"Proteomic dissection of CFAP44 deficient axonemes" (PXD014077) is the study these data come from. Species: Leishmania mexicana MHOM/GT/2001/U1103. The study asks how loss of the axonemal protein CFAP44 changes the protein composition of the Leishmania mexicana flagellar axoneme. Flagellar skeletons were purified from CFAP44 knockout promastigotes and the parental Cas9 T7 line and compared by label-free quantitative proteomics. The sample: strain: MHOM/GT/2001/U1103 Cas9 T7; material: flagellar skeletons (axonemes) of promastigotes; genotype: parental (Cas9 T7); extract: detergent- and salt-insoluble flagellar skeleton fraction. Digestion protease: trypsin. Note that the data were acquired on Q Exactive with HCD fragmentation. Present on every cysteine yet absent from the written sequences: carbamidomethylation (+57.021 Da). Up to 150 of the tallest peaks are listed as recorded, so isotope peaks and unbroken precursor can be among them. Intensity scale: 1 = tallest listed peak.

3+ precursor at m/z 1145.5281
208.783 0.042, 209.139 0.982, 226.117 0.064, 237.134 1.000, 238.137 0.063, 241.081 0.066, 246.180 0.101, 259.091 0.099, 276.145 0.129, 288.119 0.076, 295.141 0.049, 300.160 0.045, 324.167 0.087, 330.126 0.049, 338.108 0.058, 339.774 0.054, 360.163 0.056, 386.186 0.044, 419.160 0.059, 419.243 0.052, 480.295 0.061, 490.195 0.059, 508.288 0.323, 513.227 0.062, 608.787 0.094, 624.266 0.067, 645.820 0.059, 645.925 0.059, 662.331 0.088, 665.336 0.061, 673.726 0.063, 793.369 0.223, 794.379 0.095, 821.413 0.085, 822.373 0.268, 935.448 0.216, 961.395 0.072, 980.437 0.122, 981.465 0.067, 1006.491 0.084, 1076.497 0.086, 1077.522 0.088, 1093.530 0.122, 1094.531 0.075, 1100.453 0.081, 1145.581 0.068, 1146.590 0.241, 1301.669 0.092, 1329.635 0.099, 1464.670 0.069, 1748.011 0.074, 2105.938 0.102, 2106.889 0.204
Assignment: HVSLAPTDSNHGLPGASAEEEEEAAAAMSEAEVK - probable, 90%
Error: +1.3 ppm; Bonds covered: 13 of 33; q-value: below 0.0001; Protein match: Dynein heavy chain (LMXM_14_1060, E9APV2); Protein positions: 3320-3353; Order not fixed by the main ion series: H1-V2, L4-A5, P6-D8, S9-G12, P14-E20, S29-E32, V33-K34
Fragment annotation:
246.180,y2 +VK
662.331,y6
793.369,y7 +M
935.448,y9 +AA
1006.491,y10 +A
1077.522,y11 +A
1464.670,y14 +EEE
2105.938,y21
237.134,b2 +HV
324.167,b3 +S
508.288,b5 +LA
821.413,b8 +PTD
608.787,b12(2+)
1329.635,b13 +L
665.336,b13(2+)
419.243,b4-H2O
209.139,a2
480.295,a5
226.117,int. PGA
241.081,int. EE-H2O
259.091,int. EE
288.119,int. SAE
330.126,int. AEE
419.160,int. AMSE
513.227,int. PGASAE
238.137,b2 M+1
794.379,y7 M+1